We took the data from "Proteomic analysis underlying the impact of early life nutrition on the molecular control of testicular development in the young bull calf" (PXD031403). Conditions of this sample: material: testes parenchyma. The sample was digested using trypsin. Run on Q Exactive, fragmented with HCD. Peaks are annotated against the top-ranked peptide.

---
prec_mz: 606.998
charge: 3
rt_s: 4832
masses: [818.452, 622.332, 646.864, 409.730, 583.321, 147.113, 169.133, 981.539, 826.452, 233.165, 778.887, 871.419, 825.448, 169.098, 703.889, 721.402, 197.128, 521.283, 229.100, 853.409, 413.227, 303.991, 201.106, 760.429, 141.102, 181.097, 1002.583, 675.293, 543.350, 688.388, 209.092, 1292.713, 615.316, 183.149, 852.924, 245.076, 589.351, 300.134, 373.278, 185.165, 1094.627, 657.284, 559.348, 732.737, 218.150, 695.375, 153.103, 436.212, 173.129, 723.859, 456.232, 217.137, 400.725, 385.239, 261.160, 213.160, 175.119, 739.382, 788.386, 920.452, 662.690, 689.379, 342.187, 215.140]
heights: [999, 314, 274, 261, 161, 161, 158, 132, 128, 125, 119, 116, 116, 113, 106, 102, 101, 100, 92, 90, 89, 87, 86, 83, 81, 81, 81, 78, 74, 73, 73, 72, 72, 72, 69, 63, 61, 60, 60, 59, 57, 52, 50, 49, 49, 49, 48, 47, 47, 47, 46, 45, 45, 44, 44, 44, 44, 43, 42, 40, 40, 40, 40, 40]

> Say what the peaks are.
y1 at 147.113, y3 at 373.278, y5 at 559.348, y6 at 688.388, y7 at 825.448, y9 at 981.539, y10 at 1094.627, y12 at 1292.713, y12^2 at 646.864, y13^2 at 703.889, y14^2 at 760.429, y16^3 at 583.321, b2 at 169.098, b3 at 300.134, b4 at 413.227, b14^2 at 723.859, y13-NH3^2 at 695.375, a2 at 141.102, internal PML at 342.187

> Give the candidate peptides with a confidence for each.
APMLNPTLGVHEADLLK (confidence 99%)
Another precursor seems to contribute: SATQSAEITIPVTFQAR, charge 3, m/z 607.32; its peaks: y1 at 175.119, y4 at 521.283, y5 at 622.332, b7 at 675.293, y6 at 721.402, y7 at 818.452